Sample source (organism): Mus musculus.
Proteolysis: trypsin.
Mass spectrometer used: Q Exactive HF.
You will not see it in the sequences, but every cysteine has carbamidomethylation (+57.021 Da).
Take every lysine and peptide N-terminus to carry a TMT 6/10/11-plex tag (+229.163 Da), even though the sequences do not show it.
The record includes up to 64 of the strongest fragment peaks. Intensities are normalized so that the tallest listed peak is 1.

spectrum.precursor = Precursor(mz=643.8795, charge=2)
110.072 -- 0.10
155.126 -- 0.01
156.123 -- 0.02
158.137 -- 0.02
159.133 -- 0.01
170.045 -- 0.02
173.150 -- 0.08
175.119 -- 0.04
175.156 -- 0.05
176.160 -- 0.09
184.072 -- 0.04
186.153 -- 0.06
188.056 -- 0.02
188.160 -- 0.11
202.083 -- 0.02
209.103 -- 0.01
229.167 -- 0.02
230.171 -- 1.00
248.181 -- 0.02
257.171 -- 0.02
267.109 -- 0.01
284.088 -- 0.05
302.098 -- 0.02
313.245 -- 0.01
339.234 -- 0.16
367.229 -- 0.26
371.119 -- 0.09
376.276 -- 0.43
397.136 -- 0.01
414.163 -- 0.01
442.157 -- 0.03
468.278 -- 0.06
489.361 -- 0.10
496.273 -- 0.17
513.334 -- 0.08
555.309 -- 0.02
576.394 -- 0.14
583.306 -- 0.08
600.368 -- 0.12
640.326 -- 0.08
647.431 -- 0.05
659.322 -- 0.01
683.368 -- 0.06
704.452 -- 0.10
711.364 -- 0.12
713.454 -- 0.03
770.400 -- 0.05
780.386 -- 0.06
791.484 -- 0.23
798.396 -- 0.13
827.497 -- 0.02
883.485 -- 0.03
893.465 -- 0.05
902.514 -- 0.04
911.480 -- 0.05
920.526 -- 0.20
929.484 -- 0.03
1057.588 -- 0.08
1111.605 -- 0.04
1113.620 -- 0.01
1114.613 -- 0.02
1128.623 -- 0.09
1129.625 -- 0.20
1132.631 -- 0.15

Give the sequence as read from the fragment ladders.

The precursor, m/z 643.8795 with charge state 2+, has neutral mass 1285.744 Da.

Reading from the C-terminal end, the y series starts at water plus a proton (19.018):
y1 376.276: +357.258 = K(+229.16)
y2 489.361: +113.085 = L/I
y3 576.394: +87.033 = S
y4 647.431: +71.037 = A
y5 704.452: +57.021 = G
y6 791.484: +87.032 = S
y7 920.526: +129.042 = E
Last y -> MH+ (whole peptide): 366.23 = H with the terminal +229.16

We read the b series from the N-terminus, starting from a proton (1.007):
b1 367.229: +366.222 = H with the terminal +229.16
b2 496.273: +129.044 = E
b3 583.306: +87.033 = S
b4 640.326: +57.020 = G
b5 711.364: +71.038 = A
b6 798.396: +87.032 = S
b7 911.480: +113.084 = L/I
From the final b ion to the full peptide (MH+, water subtracted): 357.26 = K(+229.16)

Matched to HESGASIK, 1285.740 Da calc. The steps do not tell L from I, so the letters chosen there are not shown by the ladders.

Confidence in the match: 99%
Peaks accounted for: y1 (376.276), y2 (489.361), y3 (576.394), y4 (647.431), y5 (704.452), y6 (791.484), y7 (920.526), b1 (367.229), b2 (496.273), b3 (583.306), b4 (640.326), b5 (711.364), b6 (798.396), b7 (911.480), y7-H2O (902.514), b6-H2O (780.386), b7-H2O (893.465), a1 (339.234), a2 (468.278), a3 (555.309), a5 (683.368), a6 (770.400), a7 (883.485), immonium H (110.072), tag ion (230.171)